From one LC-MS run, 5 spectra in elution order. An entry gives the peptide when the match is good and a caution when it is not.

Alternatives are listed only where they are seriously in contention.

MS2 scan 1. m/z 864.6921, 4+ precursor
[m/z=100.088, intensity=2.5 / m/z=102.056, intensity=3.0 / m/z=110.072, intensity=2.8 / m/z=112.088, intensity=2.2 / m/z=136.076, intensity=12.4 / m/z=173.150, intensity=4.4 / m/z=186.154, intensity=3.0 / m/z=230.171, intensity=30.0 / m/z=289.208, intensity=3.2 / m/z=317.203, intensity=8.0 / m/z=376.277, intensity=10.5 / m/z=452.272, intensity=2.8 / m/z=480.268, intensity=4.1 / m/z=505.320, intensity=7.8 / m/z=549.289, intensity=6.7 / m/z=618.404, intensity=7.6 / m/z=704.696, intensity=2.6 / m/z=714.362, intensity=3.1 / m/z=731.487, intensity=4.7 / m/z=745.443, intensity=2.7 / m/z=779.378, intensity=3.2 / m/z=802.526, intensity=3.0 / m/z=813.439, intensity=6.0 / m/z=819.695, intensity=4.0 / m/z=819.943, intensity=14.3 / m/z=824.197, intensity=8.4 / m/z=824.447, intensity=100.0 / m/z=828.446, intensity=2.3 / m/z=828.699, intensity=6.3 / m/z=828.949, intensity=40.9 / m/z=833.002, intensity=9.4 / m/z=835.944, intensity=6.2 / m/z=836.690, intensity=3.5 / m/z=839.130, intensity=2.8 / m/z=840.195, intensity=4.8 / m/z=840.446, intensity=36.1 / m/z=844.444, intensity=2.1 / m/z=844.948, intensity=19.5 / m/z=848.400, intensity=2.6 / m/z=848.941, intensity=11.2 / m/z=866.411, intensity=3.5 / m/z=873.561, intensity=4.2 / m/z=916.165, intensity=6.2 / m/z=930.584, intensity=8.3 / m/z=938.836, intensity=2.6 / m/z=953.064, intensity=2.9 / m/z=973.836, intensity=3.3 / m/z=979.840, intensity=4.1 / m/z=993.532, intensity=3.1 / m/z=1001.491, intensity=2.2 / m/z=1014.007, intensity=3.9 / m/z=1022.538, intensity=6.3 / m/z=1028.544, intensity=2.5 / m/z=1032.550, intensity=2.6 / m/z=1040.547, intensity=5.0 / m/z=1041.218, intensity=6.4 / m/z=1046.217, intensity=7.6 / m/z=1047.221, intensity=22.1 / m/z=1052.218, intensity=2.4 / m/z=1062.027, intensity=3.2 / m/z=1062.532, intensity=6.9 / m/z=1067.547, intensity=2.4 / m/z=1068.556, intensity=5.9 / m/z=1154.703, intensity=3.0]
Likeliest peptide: (+229.16)-SYS(+79.97)TESYGASQTRPVSARPTM(+15.99)AALLEK(+229.16)
Reliability: likely, 65%
Runners-up: (+229.16)-SYST(+79.97)ESYGASQTRPVSARPTM(+15.99)AALLEK(+229.16) (long shot, 5%); (+229.16)-SYSTESY(+79.97)GASQTRPVSARPTM(+15.99)AALLEK(+229.16) (long shot, 5%)
The peaks do not settle the modification site.
Precursor neutral mass: 3454.739 Da
Annotation (first sequence): 102.056 = Imm-E | 112.088 = Imm-R-NH3 | 136.076 = Imm-Y | 230.171 = tag ion | 289.208 = a(1) | 317.203 = b(1) | 376.277 = y(1) | 452.272 = a(2) | 480.268 = b(2) | 505.320 = y(2) | 549.289 = b(3)-H3PO4 | 618.404 = y(3) | 731.487 = y(4) | 779.378 = b(5)-H3PO4 | 802.526 = y(5) | 840.195 = p-H3PO4^4 | 866.411 = b(6)-H3PO4 | 873.561 = y(6) | 1154.703 = y(9)-CH4SO

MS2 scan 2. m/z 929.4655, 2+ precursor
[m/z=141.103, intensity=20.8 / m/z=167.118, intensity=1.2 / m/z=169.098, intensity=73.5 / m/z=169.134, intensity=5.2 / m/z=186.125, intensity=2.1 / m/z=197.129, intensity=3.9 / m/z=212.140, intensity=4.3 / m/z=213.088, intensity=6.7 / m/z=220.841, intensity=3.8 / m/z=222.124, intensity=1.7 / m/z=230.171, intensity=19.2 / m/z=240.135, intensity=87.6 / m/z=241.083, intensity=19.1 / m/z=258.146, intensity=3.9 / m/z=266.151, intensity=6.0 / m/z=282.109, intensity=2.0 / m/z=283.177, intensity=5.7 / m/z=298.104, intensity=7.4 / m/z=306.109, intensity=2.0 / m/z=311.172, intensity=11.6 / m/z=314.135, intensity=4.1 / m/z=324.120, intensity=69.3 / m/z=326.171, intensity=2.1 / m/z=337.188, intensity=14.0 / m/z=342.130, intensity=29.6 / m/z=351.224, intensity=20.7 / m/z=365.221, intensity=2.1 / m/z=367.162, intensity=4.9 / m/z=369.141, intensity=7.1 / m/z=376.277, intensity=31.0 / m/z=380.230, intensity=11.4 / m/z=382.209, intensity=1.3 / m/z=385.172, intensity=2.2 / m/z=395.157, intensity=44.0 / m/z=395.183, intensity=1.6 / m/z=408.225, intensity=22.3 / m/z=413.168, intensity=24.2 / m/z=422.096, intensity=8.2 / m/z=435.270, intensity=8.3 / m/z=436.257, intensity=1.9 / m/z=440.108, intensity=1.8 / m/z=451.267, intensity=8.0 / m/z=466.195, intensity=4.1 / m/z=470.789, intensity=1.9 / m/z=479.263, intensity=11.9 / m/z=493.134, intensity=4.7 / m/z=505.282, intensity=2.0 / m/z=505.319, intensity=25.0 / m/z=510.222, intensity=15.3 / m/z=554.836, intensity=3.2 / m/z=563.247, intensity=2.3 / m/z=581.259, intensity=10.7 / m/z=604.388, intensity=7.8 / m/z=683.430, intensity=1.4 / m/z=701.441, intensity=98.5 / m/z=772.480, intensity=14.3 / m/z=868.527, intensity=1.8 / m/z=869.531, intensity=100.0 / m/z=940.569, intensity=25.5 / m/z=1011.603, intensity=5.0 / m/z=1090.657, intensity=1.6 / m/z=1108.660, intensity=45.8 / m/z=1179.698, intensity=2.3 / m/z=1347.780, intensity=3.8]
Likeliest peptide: (+42.01)-S(+79.97)ETAPAAPAAPAPVEK(+229.16)
Reliability: very likely, 90%
Runners-up: (+42.01)-SET(+79.97)APAAPAAPAPVEK(+229.16) (long shot, 5%)
The peaks do not settle the modification site.
Chemical formula: C76[13C]4H130N18[15N]O29P | Mass error: +2.2 ppm | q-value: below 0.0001 | Precursor neutral mass: 1856.916 Da
Annotation (first sequence): 141.103 = int AP-CO | 169.098 = int AP | 169.134 = int PV-CO | 197.129 = int PV | 230.171 = tag ion | 240.135 = int APA | 241.083 = b(2)-H3PO4 | 266.151 = int PAP | 311.172 = int APAA | 326.171 = int PVE | 337.188 = int PAAP | 342.130 = b(3)-H3PO4 | 365.221 = int PAPV | 376.277 = y(1) | 408.225 = int PAAPA | 413.168 = b(4)-H3PO4 | 422.096 = b(3)-H2O | 440.108 = b(3) | 479.263 = int PAAPAA | 493.134 = b(4)-H2O | 505.282 = int PAAPAP | 505.319 = y(2) | 510.222 = b(5)-H3PO4 | 554.836 = y(9)^2 | 581.259 = b(6)-H3PO4 | 604.388 = y(3) | 683.430 = y(4)-H2O | 701.441 = y(4) | 772.480 = y(5) | 869.531 = y(6) | 940.569 = y(7) | 1011.603 = y(8) | 1090.657 = y(9)-H2O | 1108.660 = y(9) | 1179.698 = y(10) | 1347.780 = y(12)

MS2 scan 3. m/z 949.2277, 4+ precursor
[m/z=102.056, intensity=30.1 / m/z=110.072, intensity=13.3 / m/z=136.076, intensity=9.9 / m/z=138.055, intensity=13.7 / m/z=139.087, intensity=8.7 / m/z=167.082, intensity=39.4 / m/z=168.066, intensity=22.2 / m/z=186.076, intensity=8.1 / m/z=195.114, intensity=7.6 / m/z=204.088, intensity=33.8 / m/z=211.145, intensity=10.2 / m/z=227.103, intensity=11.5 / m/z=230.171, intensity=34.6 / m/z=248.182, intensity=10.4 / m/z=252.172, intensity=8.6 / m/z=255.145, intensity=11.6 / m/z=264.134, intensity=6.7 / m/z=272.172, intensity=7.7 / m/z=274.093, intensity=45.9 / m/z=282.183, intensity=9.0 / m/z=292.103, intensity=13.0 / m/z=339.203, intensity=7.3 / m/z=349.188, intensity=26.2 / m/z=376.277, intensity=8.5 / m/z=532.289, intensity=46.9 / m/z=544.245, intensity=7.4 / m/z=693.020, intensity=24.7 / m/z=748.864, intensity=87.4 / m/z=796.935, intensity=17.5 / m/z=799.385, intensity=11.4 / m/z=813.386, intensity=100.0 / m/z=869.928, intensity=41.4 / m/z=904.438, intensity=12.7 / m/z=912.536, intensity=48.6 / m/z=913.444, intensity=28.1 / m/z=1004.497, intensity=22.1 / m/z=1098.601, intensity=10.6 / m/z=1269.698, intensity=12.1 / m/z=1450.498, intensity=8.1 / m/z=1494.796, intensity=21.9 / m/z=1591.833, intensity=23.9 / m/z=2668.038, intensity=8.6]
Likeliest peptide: (+229.16)-SQPRPEEEAAGDELSLS(+79.97)PPPEGLGEPLAVPYPR
Reliability: likely, 80%
Runners-up: (+229.16)-SQPRPEEEAAGDELS(+79.97)LSPPPEGLGEPLAVPYPR (long shot, 10%)
The peaks do not settle the modification site.
Precursor neutral mass: 3792.882 Da
Annotation (first sequence): 102.056 = Imm-E | 136.076 = Imm-Y | 195.114 = int PP | 211.145 = int PL | 227.103 = int PE | 230.171 = tag ion | 255.145 = y(2)-NH3 | 272.172 = y(2) | 282.183 = int PLA | 532.289 = y(4) | 748.864 = b(12)^2 | 813.386 = b(13)^2 | 869.928 = b(14)^2 | 904.438 = b(15)-H2O^2 | 912.536 = y(8) | 913.444 = b(15)^2 | 1004.497 = b(17)-H3PO4^2 | 1098.601 = y(10) | 1494.796 = y(14)

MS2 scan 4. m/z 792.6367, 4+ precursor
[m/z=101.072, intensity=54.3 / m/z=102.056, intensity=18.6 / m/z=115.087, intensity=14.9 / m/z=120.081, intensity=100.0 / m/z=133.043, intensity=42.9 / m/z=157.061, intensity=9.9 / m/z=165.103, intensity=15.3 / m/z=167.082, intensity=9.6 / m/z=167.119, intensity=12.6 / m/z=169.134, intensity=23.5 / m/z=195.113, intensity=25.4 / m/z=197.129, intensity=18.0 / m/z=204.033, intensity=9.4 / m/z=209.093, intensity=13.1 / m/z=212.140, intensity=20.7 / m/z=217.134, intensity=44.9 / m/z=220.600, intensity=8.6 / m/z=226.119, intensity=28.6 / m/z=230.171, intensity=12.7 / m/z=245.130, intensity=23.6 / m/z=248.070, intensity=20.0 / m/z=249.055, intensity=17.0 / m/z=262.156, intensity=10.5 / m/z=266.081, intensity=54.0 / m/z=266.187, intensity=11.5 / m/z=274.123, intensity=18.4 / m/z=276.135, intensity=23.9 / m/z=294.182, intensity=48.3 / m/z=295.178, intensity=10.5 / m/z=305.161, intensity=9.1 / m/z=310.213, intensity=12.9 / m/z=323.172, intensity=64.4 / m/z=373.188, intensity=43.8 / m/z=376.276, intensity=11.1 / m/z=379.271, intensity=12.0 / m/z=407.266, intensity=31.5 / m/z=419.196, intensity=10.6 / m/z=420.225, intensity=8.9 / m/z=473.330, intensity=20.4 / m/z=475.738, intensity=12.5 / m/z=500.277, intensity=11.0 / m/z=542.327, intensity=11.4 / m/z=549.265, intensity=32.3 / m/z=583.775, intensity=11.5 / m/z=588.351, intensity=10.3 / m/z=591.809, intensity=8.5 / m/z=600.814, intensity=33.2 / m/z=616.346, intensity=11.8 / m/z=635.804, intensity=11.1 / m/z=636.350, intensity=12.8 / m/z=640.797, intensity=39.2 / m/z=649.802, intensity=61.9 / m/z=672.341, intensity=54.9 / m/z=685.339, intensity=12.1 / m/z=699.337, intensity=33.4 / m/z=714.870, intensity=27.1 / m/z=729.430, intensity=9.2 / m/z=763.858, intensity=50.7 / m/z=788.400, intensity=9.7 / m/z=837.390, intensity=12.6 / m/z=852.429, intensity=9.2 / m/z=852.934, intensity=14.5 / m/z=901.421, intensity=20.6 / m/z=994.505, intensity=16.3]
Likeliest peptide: (+229.16)-RSSAGS(+79.97)LESNVEFQPFQPPQPPVLC(+57.02)S
Reliability: toss-up, 55%
Runners-up: (+229.16)-RSS(+79.97)AGSLESNVEFQPFQPPQPPVLC(+57.02)S (long shot, 20%); (+229.16)-RS(+79.97)SAGSLESNVEFQPFQPPQPPVLC(+57.02)S (long shot, 15%)
The peaks do not settle the modification site.
Precursor neutral mass: 3166.518 Da
Annotation (first sequence): 101.072 = Imm-Q | 102.056 = Imm-E | 120.081 = Imm-F | 133.043 = Imm-C(cam) | 167.119 = int PP-CO | 169.134 = int PV-CO | 195.113 = int PP | 197.129 = int PV | 217.134 = int PF-CO | 226.119 = int QP | 230.171 = tag ion | 245.130 = int PF | 248.070 = y(2)-H2O | 266.081 = y(2) | 274.123 = int LC(+57.02) | 276.135 = int FQ | 294.182 = int PPV | 310.213 = int PVL | 323.172 = int QPP | 373.188 = int FQP | 407.266 = int PPVL | 419.196 = b(6)-H2O^2 | 420.225 = int PPQP | 475.738 = b(7)-H2O^2 | 500.277 = b(8)-H3PO4^2 | 542.327 = b(3)-H2O | 549.265 = b(8)^2 | 583.775 = b(9)-H2O^2 | 600.814 = b(10)-H3PO4^2 | 616.346 = int PPQPPV | 640.797 = b(10)-H2O^2 | 649.802 = b(10)^2 | 672.341 = y(6) | 699.337 = b(11)^2 | 714.870 = b(12)-H3PO4^2 | 763.858 = b(12)^2 | 788.400 = b(13)-H3PO4^2 | 837.390 = b(13)^2 | 852.429 = b(14)-H3PO4^2 | 852.934 = b(14)-H3PO4^2 M+1 | 901.421 = b(14)^2 | 994.505 = y(9)

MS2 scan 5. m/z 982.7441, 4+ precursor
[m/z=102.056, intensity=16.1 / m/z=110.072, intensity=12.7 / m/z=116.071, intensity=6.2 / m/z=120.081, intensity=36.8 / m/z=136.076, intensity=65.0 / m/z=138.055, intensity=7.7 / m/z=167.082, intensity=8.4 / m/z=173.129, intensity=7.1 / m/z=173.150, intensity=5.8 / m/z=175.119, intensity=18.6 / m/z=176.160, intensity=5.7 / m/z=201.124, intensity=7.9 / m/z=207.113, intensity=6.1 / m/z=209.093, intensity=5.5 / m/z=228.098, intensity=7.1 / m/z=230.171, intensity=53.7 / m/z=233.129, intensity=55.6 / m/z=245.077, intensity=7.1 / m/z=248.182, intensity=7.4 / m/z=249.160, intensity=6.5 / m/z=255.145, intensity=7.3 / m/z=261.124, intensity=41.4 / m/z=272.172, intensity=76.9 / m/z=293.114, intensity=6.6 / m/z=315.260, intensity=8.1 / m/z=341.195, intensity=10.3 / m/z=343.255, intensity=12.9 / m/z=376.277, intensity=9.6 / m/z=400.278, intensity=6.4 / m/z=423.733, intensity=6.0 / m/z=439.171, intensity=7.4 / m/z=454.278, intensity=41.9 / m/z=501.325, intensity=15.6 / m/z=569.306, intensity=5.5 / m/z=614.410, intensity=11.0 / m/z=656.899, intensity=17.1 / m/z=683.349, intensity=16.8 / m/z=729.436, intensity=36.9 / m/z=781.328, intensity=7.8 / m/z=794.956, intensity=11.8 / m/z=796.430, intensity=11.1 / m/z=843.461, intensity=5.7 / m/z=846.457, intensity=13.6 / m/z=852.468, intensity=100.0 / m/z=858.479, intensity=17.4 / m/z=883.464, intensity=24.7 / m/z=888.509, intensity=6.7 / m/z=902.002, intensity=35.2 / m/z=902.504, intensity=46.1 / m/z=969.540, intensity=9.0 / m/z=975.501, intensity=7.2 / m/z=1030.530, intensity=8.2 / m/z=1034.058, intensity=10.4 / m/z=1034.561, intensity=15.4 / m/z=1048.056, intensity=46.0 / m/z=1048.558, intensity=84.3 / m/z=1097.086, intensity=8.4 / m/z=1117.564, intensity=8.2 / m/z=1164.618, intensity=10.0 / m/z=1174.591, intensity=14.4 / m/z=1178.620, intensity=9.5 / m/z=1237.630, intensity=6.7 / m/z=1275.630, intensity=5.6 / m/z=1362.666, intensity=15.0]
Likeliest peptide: (+229.16)-LGTIDEPK(+229.16)FEDVYEPYISTGSFSINDLS(+79.97)PR
Reliability: near certain, 99%
Chemical formula: C169[13C]8H270N37[15N]2O59P | Mass error: +5.1 ppm | Precursor neutral mass: 3926.947 Da
Annotation: 102.056 = Imm-E | 120.081 = Imm-F | 136.076 = Imm-Y | 173.129 = int IS-CO | 175.119 = y(1) | 201.124 = int IS | 230.171 = tag ion | 233.129 = int PY-CO | 245.077 = int DE | 255.145 = y(2)-NH3 | 261.124 = int PY | 272.172 = y(2) | 293.114 = int YE | 315.260 = a(1) | 341.195 = y(3)-H3PO4 | 343.255 = b(1) | 400.278 = b(2) | 439.171 = y(3) | 454.278 = y(4)-H3PO4 | 501.325 = b(3) | 569.306 = y(5)-H3PO4 | 614.410 = b(4) | 656.899 = b(8)^2 | 683.349 = y(6)-H3PO4 | 729.436 = b(5) | 781.328 = y(6) | 794.956 = b(10)^2 | 796.430 = y(7)-H3PO4 | 843.461 = b(11)-H2O^2 | 846.457 = int PK(+229.16)FED | 852.468 = b(11)^2 | 858.479 = b(6) | 883.464 = y(8)-H3PO4 | 902.002 = b(12)^2 | 902.504 = b(12)^2 M+1 | 1030.530 = y(9)-H3PO4 | 1048.056 = b(14)^2 | 1048.558 = b(14)^2 M+1 | 1117.564 = y(10)-H3PO4 | 1174.591 = y(11)-H3PO4 | 1275.630 = y(12)-H3PO4 | 1362.666 = y(13)-H3PO4

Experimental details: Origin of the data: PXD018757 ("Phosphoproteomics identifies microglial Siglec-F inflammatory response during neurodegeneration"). Source organism: Mus musculus. Sample conditions: method: TMT labelled, phosphopeptide enrichment, LC-MS/MS. Peptides were produced with trypsin as the protease. Precursors were fragmented using HCD.